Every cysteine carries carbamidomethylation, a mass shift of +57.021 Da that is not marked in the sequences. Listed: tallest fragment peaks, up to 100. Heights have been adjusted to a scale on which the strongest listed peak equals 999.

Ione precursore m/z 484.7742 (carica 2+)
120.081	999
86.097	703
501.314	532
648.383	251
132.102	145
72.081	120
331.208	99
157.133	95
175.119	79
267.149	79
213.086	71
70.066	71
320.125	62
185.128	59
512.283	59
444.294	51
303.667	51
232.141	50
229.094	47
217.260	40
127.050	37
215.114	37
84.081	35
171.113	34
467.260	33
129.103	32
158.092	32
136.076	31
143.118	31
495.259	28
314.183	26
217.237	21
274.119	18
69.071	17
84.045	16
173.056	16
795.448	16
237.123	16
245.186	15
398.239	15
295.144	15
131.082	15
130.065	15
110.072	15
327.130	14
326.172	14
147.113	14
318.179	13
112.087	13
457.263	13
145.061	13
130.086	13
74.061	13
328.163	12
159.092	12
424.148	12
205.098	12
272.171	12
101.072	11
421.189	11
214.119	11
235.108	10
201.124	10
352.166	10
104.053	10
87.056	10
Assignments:
P immonium	70.066
V immonium	72.081
L/I immonium	86.097
N immonium	87.056
y1	132.102
a2	157.133
b2	185.128
y2	245.186
internal PDI	326.172
internal NPD	327.130
internal VNN	328.163
b4	398.239
y4	457.263
b5-NH3	495.259
b5	512.283
Possible peptides:
- ALVNNPDIL (leaning, 65%)

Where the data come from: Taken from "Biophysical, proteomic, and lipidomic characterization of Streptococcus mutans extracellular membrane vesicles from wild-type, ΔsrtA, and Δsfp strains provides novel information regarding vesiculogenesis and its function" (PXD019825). The biological material was derived from Streptococcus mutans serotype C. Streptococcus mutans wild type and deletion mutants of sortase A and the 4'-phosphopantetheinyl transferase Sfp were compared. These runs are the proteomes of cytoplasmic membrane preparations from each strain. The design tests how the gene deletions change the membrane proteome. Sample details: material: cytoplasmic membrane; medium: Terleckyj defined medium; genotype: wild type. Protease used: trypsin. The instrument in this experiment was Q Exactive HF.